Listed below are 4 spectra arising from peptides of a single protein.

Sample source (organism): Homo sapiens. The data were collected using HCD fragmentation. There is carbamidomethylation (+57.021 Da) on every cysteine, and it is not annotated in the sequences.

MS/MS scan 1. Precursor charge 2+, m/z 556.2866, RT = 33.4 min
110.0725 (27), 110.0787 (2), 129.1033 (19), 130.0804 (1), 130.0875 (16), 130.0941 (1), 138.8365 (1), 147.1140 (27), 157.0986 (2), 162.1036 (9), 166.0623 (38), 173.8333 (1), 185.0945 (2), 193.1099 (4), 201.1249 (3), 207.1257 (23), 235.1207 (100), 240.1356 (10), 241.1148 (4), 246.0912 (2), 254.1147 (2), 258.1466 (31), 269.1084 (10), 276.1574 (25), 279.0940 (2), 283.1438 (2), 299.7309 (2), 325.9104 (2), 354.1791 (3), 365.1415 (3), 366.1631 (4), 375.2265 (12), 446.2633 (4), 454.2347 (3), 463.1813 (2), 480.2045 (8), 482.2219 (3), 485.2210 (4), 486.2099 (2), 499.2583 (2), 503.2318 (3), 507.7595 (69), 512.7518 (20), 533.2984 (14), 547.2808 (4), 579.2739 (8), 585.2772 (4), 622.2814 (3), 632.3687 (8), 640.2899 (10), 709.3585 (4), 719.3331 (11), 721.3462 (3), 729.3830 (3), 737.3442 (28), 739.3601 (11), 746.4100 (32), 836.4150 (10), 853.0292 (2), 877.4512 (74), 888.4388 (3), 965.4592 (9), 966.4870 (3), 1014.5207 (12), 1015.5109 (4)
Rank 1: PHMNVSAVEK
ID confidence: high
What each peak is:
235.12,b2
877.45,y8
507.76,y9++
746.41,y7
258.15,y2-H2O
737.34,b7
147.11,y1
110.07,immonium H
276.16,y2
207.13,a2
129.10,y1-H2O
130.09,y1-NH3
533.30,y5
1014.52,y9
375.23,y3
719.33,b7-H2O
836.42,b8
269.11,int. HM
965.46,b9
632.37,y6
579.27,b5
480.20,b4
446.26,y4
366.16,b3
547.28,parent-H2O++
241.11,int. HM-CO
482.22,int. HMNV
729.38,y7-NH3
463.18,b4-NH3
246.09,int. MN

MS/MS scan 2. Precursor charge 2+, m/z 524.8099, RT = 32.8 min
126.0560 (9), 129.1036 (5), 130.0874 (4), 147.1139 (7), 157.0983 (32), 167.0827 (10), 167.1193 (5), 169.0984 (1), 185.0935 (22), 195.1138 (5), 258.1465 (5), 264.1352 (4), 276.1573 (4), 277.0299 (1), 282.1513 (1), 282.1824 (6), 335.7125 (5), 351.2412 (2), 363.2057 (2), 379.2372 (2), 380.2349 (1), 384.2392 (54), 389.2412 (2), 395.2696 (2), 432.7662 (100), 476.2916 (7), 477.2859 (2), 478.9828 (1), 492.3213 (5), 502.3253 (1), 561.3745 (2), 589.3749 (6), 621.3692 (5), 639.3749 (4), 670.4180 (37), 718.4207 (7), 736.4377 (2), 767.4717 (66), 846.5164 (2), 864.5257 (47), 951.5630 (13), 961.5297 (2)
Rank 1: PSPPPALLEK
ID confidence: high
What each peak is:
432.77,y8++
767.47,y7
384.24,y7++
864.53,y8
670.42,y6
157.10,a2
185.09,b2
951.56,y9
167.08,b2-H2O
476.29,int. PPPAL
147.11,y1
282.18,int. PAL
589.37,int. PPPALL
621.37,int. PPALLE
195.11,int. PP
129.10,y1-H2O
258.15,y2-H2O
335.71,y6++
492.32,int. PPALL
167.12,int. PP-CO
276.16,y2
264.14,b3-H2O
130.09,y1-NH3
363.21,int. PPPA
379.24,int. PPAL
389.24,y3
395.27,int. PALL
846.52,y8-H2O
169.10,int. PA
502.33,y4

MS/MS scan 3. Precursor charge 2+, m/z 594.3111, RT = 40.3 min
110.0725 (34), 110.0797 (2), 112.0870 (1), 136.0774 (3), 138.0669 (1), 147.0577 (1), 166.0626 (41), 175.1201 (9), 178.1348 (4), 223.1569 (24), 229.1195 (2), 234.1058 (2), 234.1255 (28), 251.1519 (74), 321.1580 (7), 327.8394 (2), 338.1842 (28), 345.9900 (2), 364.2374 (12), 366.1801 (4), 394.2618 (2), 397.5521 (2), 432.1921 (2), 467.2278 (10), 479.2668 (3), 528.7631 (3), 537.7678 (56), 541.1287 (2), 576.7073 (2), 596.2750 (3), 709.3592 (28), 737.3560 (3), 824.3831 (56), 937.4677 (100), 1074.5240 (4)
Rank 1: IHLDLEEYR
ID confidence: high
What each peak is:
937.47,y7
251.15,b2
537.77,y8++
824.38,y6
110.07,immonium H
709.36,y5
338.18,y2
223.16,a2
364.24,b3
467.23,y3
175.12,y1
321.16,y2-NH3
366.18,int. HLD
1074.52,y8
596.28,y4
479.27,b4
528.76,y8-H2O++
136.08,immonium Y
229.12,int. LD
112.09,immonium R-NH3

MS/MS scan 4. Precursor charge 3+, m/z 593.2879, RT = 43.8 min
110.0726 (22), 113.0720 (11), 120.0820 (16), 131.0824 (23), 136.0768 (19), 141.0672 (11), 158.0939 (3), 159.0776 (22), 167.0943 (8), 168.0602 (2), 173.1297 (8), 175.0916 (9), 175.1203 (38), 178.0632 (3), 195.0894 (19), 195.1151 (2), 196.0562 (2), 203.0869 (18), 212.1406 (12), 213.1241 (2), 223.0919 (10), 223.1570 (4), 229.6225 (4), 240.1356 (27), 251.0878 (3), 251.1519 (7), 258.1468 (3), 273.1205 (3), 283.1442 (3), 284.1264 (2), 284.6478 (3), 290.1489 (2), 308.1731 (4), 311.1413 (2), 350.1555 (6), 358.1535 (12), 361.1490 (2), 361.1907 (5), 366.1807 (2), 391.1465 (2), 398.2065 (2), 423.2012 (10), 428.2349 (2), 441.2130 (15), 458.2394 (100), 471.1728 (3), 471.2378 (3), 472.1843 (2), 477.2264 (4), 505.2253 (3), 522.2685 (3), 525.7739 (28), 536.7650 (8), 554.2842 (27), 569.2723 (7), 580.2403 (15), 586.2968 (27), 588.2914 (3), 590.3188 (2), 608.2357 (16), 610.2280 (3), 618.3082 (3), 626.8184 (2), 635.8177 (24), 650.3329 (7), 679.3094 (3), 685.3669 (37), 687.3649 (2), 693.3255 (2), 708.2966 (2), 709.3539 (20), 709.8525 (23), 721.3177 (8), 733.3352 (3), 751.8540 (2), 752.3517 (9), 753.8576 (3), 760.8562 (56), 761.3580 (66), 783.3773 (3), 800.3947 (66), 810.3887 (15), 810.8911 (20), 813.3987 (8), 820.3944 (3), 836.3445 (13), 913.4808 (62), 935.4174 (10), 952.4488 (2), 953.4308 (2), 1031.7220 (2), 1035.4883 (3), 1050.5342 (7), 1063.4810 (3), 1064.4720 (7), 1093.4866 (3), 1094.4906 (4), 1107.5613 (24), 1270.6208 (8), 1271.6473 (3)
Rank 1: TVCFYGHLDVQPADR
ID confidence: high
What each peak is:
458.24,y4
800.39,y7
913.48,y8
175.12,y1
685.37,y6
525.77,y9++
554.28,y10++
586.30,y5
635.82,y11++
1107.56,y10
709.85,y12++ iso1
110.07,immonium H
709.35,y12++
136.08,immonium Y
195.09,int. GH
120.08,immonium F
441.21,y4-NH3
358.15,int. YGH
423.20,int. GHLD
167.09,int. GH-CO
1270.62,y11
173.13,a2
569.27,y5-NH3
251.15,int. HL
1050.53,y9
361.19,y3
1094.49,b9 iso1
229.62,y4++
223.16,int. HL-CO
308.17,int. GHL
1093.49,b9
783.38,y7-NH3
283.14,int. FY-CO
284.65,y5-H2O++
505.23,int. FYGH
273.12,y2-NH3
471.24,int. YGHL
158.09,y1-NH3
471.17,int. CFY
626.82,y11-H2O++
366.18,int. HLD
290.15,y2
311.14,int. FY
284.13,int. PAD

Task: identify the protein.
Beta-Ala-His dipeptidase (CNDP1, Q96KN2).

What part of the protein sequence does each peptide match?
PSPPPALLEK (28-37), TVCFYGHLDVQPADR (126-140), IHLDLEEYR (313-321), PHMNVSAVEK (379-388).

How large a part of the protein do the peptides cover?
Out of 507 residues, 44; that is 9%.